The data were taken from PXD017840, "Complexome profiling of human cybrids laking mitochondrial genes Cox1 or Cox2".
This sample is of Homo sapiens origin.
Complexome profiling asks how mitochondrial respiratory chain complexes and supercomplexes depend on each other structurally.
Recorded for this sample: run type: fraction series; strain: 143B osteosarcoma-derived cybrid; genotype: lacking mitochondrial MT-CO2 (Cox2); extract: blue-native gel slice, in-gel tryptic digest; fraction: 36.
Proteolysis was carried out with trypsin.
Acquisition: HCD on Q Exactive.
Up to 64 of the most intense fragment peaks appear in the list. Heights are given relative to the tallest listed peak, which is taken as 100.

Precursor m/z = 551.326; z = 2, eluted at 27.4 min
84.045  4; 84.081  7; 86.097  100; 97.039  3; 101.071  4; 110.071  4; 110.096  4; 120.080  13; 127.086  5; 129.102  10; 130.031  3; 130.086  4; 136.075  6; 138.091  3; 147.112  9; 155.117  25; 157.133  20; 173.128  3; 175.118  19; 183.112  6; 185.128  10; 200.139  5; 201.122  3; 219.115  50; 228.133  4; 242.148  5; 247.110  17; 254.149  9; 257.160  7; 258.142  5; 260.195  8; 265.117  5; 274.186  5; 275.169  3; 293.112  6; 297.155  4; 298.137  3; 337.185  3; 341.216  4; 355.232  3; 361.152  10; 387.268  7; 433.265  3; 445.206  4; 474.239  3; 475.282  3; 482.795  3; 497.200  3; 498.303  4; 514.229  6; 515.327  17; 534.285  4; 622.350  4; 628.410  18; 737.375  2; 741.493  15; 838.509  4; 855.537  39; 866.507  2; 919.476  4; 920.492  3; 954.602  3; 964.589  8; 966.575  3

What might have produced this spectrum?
{"M[Oxidation]VNLLQIVR": "99%"}

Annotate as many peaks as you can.
175.118 y1
274.186 y2
387.268 y3
515.327 y4
628.410 y5
741.493 y6
855.537 y7
954.602 y8
247.110 b2
361.152 b3
474.239 b4
257.160 y2-NH3
498.303 y4-NH3
838.509 y7-NH3
183.112 b2-CH4SO
297.155 b3-CH4SO
219.115 a2
200.139 int. NL-CO
228.133 int. NL
242.148 int. LQ
341.216 int. NLL
355.232 int. LLQ
84.045 imm Q-NH3
86.097 imm L/I
101.071 imm Q

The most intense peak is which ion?
Ion: imm L/I. m/z: 86.097. Corresponds to the immonium ion of leucine or isoleucine.

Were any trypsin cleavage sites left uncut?
It has none.

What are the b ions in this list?
b2, b3 and b4.

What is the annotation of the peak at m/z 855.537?
m/z 855.537 is labelled y7, which refers to the last 7 residues (NLLQIVR), charge 1+.